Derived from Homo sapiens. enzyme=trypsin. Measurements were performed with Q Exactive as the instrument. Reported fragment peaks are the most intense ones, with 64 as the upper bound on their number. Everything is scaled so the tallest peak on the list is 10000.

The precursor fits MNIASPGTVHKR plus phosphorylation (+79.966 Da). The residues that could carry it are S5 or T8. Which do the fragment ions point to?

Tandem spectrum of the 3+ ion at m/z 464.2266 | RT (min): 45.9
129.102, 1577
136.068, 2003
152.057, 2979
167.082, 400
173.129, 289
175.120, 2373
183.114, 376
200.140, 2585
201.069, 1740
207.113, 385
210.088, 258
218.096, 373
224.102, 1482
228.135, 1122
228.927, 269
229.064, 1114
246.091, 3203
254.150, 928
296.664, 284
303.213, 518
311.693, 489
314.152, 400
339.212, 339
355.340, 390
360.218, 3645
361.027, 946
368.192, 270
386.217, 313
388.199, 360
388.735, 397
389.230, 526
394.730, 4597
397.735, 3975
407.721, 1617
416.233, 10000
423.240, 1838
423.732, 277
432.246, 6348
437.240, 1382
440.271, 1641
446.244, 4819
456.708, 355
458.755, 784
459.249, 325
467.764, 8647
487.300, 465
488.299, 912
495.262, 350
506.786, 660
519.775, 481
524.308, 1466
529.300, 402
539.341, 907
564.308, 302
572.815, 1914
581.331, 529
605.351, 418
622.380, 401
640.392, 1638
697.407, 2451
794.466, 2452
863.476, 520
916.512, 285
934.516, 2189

The residue carrying it is S5: MNIAS[Phospho]PGTVHKR. The fragment evidence, y(7) 2+ at 397.735, y(6) at 697.407 and y(7) at 794.466, agrees with S5 but not with T8.

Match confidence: very high
Annotation: 175.120 -> y(1), 200.140 -> internal NI-CO, 218.096 -> a(2), 228.135 -> internal NI, 229.064 -> b(2)-NH3, 246.091 -> b(2), 303.213 -> y(2), 311.693 -> y(5)-H2O 2+, 388.735 -> y(7)-H2O 2+, 397.735 -> y(7) 2+, 423.240 -> y(3)-NH3, 432.246 -> y(8)-H3PO4 2+, 440.271 -> y(3), 467.764 -> y(9)-H3PO4 2+, 524.308 -> y(10)-H3PO4 2+, 539.341 -> y(4), 581.331 -> y(11)-H3PO4 2+, 622.380 -> y(5)-H2O, 640.392 -> y(5), 697.407 -> y(6), 794.466 -> y(7), 863.476 -> y(8)-H3PO4, 934.516 -> y(9)-H3PO4